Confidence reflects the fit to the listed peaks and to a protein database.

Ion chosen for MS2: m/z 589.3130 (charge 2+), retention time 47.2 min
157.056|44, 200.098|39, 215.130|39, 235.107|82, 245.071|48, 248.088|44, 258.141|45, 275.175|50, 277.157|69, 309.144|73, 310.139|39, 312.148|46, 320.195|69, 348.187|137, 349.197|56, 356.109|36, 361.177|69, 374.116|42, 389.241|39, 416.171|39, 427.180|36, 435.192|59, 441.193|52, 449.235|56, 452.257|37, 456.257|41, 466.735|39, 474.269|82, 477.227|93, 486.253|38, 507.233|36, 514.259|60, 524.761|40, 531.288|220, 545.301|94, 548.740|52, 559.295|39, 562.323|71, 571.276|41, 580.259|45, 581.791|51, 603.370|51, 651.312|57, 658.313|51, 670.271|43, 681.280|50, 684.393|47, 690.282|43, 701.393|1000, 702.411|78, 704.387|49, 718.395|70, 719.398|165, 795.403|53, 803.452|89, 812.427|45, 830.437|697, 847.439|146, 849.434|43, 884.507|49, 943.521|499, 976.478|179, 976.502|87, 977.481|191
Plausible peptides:
* AYLELGGLGER (almost certain, 99%)
Formula: C52H84N14O17 | Matched intensity: 52% | Cleavages seen: 6 of 10 | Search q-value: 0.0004 | Measured neutral mass: 1176.611 Da | Peptide ends: one end was not made by the enzyme | Stretches of unproven order: A1-Y2, L5-G6, G9-R11
Assignments:
y3	361.177
y4	474.269
y5	531.288
y7	701.393
y8	830.437
y9	943.521
b2	235.107
b3	348.187
b4	477.227
y4-H2O	456.257
y5-NH3	514.259
y6-NH3	571.276
y8-H2O	812.427
a3	320.195
int(YL)	277.157

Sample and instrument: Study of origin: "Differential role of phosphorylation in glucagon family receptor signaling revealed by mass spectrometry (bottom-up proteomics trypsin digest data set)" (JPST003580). The material is from Homo sapiens. The sample: strain: FreeStyle 293-F; material: cells; treatment: glucagon (1-29); dose: 1 µM; time: 10 min. The sample was digested using trypsin.